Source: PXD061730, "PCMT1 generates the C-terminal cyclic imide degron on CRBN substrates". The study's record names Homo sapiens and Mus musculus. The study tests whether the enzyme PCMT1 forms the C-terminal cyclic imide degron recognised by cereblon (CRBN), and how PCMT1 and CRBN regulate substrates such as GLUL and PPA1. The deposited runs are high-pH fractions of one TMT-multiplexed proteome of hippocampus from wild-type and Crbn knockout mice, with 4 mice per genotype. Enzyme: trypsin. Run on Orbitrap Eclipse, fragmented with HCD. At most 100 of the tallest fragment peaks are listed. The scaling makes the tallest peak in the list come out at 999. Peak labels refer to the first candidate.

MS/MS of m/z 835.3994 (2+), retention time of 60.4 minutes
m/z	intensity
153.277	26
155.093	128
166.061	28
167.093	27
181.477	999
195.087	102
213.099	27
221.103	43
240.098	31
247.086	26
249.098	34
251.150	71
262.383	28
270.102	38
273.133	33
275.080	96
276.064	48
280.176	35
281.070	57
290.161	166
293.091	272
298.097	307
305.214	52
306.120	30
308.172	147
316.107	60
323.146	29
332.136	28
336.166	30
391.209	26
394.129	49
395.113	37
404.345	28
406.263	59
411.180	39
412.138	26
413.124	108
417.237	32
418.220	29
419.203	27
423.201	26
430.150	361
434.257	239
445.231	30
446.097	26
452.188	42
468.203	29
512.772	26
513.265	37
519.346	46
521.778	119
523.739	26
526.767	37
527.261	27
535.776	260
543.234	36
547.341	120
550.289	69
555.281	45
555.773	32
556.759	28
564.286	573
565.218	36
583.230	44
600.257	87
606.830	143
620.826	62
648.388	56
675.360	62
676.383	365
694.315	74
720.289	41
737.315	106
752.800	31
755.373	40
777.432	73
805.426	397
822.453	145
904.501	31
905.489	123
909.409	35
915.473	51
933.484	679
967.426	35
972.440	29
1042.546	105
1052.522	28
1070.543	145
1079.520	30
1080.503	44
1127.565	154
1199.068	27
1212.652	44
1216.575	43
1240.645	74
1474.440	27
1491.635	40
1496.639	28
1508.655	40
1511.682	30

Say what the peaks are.
293.091: y2 | 430.150: y3 | 543.234: y4 | 600.257: y5 | 737.315: y6 | 434.257: b1 | 547.341: b2 | 676.383: b3 | 805.426: b4 | 933.484: b5 | 1070.543: b6 | 535.776: b6++ | 1127.565: b7 | 564.286: b7++ | 1240.645: b8 | 620.826: b8++ | 275.080: y2-H2O | 276.064: y2-NH3 | 412.138: y3-H2O | 413.124: y3-NH3 | 583.230: y5-NH3 | 720.289: y6-NH3 | 915.473: b5-H2O | 526.767: b6-H2O++ | 527.261: b6-NH3++ | 555.281: b7-H2O++ | 555.773: b7-NH3++ | 406.263: a1 | 519.346: a2 | 648.388: a3 | 777.432: a4 | 905.489: a5 | 1042.546: a6 | 1212.652: a8 | 167.093: internal HG-CO | 195.087: internal HG | 251.150: internal IH | 270.102: internal HC[Carbamidomethyl]-CO | 298.097: internal HC[Carbamidomethyl] | 308.172: internal HGI | 323.146: internal QHG | 411.180: internal IHC[Carbamidomethyl] | 445.231: internal HGIH | 452.188: internal EQHG | 468.203: internal GIHC[Carbamidomethyl] | 305.214: tag ion

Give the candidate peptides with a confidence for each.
{"[TMTpro]-ELEEQHGIHC[Carbamidomethyl]N": "99%"}

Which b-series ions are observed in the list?
b1, b2, b3, b4, b5, b6, b7 and b8.

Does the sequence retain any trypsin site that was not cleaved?
Zero missed sites.

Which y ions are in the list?
y2, y3, y4, y5 and y6.